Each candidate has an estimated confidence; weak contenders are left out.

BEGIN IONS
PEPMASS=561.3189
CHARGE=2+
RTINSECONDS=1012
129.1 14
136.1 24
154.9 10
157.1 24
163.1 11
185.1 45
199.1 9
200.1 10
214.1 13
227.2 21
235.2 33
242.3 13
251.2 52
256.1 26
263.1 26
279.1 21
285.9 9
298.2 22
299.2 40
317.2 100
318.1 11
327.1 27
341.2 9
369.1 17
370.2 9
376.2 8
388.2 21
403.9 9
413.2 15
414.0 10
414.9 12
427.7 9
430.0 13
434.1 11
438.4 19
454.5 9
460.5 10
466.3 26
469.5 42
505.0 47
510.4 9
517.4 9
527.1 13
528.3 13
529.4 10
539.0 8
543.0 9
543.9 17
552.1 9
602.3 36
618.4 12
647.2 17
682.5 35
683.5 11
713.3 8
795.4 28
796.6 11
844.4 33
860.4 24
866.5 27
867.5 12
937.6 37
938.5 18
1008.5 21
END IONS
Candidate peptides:
* IAAALTDYRK: 0.99
Mods: none | Explained intensity: 40% | Organism: Ruminiclostridium cellulolyticum | Neutral mass: 1120.623 Da | Peptide ends: one end was not made by the enzyme | Order not fixed by the main ion series: T6-D7, Y8-K10
Fragment assignments: 129.1 is y1-H2O | 136.1 is Y immonium | 157.1 is a2 | 185.1 is b2 | 256.1 is b3 | 299.2 is a4 | 327.1 is b4 | 466.3 is y3 | 469.5 is y8^2 | 505.0 is y9^2 | 682.5 is y5 | 683.5 is y5 iso1 | 795.4 is y6 | 796.6 is y6 iso1 | 866.5 is y7 | 867.5 is y7 iso1 | 937.6 is y8 | 938.5 is y8 iso1 | 1008.5 is y9

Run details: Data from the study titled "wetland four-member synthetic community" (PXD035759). Conditions of this sample: organism: Ruminiclostridium cellulolyticum + Desulfovibrio vulgaris + Methanospirillum hungatei + Methanosaeta concilii; strain: H10 + Hildenborough + JF-1 + GP6; material: cells (quad-culture cell pellet); medium: modified VM medium with 10 g/L cellulose. Protease used: trypsin. Data were collected with HCD fragmentation on LTQ Orbitrap Elite. Fragment masses are of low resolution, good to about 0.5 m/z.